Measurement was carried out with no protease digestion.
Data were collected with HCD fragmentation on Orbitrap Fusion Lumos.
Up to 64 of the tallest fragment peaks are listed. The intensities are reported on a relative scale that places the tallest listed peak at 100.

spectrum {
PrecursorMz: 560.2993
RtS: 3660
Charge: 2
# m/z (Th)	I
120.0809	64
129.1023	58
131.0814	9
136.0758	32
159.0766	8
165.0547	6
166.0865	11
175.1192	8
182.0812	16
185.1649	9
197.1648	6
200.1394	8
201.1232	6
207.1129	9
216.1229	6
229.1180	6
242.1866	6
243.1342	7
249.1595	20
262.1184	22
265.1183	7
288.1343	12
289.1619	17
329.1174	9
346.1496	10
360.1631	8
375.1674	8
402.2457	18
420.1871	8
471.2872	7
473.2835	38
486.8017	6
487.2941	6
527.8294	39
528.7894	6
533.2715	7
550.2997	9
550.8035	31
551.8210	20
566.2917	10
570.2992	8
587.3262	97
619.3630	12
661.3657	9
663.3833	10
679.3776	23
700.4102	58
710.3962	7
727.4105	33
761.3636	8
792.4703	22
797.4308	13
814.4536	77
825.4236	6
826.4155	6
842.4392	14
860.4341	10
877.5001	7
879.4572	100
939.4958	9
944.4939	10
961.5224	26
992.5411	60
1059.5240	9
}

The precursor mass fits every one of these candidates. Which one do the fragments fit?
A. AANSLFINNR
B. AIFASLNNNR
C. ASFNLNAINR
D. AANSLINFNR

ASFNLNAINR (C). Matched b and y fragment ions: 2 for A, 2 for B, 11 for C and 2 for D.

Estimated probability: 99%
Ions assigned:
  175.1192 y1
  289.1619 y2
  402.2457 y3
  473.2835 y4
  587.3262 y5
  700.4102 y6
  814.4536 y7
  961.5224 y8
  159.0766 b2
  420.1871 b4
  533.2715 b5
  570.2992 y5-NH3
  797.4308 y7-NH3
  944.4939 y8-NH3
  288.1343 b3-H2O
  131.0814 a2
  120.0809 imm. F
Another precursor seems to contribute: KLSEIVREF, 2+, precursor 560.82. Ions: y1 166.0865, b2 242.1866, y4 550.2997, y5 663.3833, y7 879.4572, y8 992.5411